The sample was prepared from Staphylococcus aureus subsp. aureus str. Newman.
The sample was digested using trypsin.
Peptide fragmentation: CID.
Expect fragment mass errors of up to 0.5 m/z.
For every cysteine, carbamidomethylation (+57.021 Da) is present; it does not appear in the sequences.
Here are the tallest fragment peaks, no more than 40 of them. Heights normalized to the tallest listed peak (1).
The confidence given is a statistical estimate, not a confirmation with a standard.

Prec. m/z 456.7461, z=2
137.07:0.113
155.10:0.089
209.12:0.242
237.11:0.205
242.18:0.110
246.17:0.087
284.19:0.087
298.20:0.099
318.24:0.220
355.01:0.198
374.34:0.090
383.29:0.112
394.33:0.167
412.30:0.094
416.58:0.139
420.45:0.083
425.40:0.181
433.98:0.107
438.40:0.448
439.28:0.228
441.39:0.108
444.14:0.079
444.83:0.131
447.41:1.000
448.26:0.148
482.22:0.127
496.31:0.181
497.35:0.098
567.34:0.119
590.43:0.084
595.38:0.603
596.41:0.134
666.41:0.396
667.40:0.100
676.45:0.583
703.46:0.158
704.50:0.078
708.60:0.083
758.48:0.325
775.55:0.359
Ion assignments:
| m/z | ion |
|---|---|
| 155.10 | y1 |
| 318.24 | y2 |
| 676.45 | y5 |
| 775.55 | y6 |
| 237.11 | b2 |
| 482.22 | b4 |
| 595.38 | b5 |
| 758.48 | b6 |
| 209.12 | a2 |
| 567.34 | a5 |
| 447.41 | precursor-H2O 2+ |
| 596.41 | b5 isotope |
Possible sequences:
1) HVNMIYK(+8.01) (confidence 99%)
Mods: a heavy SILAC label on K7
Elemental formula: C35[13C]6H65N9[15N]2O10S
Monoisotopic mass: 911.4779 Da
Share of listed intensity explained: 50%
Bond coverage: 5 of 6
Taxon: Staphylococcus aureus
Observed mass: 911.478 Da
Residues the ladder does not order: N3-M4